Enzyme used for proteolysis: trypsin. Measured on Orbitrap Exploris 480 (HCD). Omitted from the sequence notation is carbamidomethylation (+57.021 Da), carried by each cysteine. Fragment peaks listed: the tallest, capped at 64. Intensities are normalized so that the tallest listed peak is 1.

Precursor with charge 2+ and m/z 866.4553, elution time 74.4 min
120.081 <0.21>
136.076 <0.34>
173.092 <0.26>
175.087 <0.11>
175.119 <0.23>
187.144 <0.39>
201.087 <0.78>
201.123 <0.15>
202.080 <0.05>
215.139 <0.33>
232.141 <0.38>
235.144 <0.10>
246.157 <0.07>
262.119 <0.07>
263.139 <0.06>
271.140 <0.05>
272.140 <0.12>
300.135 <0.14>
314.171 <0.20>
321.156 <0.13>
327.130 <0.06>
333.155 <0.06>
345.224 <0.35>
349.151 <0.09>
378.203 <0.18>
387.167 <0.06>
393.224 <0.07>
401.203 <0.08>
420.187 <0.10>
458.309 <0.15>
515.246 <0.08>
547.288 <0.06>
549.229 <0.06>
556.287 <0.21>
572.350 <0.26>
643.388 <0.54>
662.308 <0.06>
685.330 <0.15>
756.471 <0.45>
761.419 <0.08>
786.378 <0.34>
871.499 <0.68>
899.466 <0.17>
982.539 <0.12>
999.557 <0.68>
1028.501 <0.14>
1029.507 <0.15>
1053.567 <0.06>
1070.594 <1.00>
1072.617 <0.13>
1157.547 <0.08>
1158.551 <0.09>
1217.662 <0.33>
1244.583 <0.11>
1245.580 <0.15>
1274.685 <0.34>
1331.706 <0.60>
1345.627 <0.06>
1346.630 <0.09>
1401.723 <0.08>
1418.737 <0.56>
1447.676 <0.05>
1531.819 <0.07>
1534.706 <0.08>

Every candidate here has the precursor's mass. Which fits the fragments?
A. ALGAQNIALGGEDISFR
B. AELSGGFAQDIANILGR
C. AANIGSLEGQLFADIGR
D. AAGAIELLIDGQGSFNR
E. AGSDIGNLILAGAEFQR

Which one? B, AELSGGFAQDIANILGR. Match counts for b and y ions: 1 for A, 20 for B, 3 for C, 2 for D and 1 for E.

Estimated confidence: almost certain
Peak identities: y(1) +R (175.119) | y(2) +G (232.141) | y(3) +L (345.224) | y(4) +I (458.309) | y(5) +N (572.350) | y(6) +A (643.388) | y(7) +I (756.471) | y(8) +D (871.499) | y(9) +Q (999.557) | y(10) +A (1070.594) | y(11) +F (1217.662) | y(12) +G (1274.685) | y(13) +G (1331.706) | y(14) +S (1418.737) | y(15) +L (1531.819) | b(2) +AE (201.087) | b(3) +L (314.171) | b(4) +S (401.203) | b(6) +GG (515.246) | b(7) +F (662.308) | y(9)-NH3 (982.539) | y(10)-NH3 (1053.567) | y(14)-NH3 (1401.723) | a(2) (173.092) | internal LS (201.123) | internal SGG (202.080) | internal GGF (262.119) | internal GGFA (333.155) | internal SGGF (349.151) | immonium F (120.081)